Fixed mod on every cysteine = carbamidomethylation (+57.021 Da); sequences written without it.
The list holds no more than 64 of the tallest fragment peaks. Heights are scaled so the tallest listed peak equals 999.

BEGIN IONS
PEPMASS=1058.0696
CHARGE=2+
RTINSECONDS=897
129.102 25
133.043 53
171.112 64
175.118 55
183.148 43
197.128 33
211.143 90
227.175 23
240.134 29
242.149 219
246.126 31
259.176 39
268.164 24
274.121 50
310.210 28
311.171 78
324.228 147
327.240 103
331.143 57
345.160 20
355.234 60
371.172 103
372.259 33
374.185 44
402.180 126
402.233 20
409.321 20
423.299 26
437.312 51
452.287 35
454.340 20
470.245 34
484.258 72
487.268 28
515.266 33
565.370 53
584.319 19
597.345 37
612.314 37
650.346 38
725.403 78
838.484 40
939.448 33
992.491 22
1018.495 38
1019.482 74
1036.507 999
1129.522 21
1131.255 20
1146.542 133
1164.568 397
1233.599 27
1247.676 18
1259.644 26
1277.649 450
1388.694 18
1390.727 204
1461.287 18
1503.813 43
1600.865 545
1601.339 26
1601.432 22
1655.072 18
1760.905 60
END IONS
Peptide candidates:
  IGALCPLLLQPGTMSTSSLR (0.99)
Mods: only the fixed ones; Theoretical neutral mass: 2114.1228 Da; Share of listed intensity explained: 86%; Bond coverage: 12 of 19; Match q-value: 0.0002; Neutral mass: 2114.125 Da; Order not shown by the fragments: I1-G2, G12-M14, S15-L19
Annotation: 133.043 imm. C(cam), 171.112 b2, 175.118 y1, 183.148 int PL-CO, 211.143 int PL, 227.175 int LL, 242.149 b3, 246.126 int LC-CO, 274.121 int LC, 324.228 int PLL, 327.240 a4, 345.160 int ALC, 355.234 b4, 371.172 int LCP, 402.180 int GALC, 437.312 int PLLL, 452.287 int LLQP, 484.258 int LCPL, 487.268 a5, 515.266 b5, 565.370 int PLLLQ, 584.319 a6, 612.314 b6, 650.346 y6, 725.403 b7, 838.484 b8, 939.448 y9, 1018.495 y10-H2O, 1019.482 y10-NH3, 1036.507 y10, 1146.542 y11-H2O, 1164.568 y11, 1259.644 y12-H2O, 1277.649 y12, 1390.727 y13, 1503.813 y14, 1600.865 y15, 1760.905 y16

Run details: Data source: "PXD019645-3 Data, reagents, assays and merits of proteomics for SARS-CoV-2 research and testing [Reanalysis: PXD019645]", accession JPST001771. Sample details: material: cells. The proteins underwent trypsin digestion. The mass spectrometer used for acquisition was Orbitrap Fusion Lumos.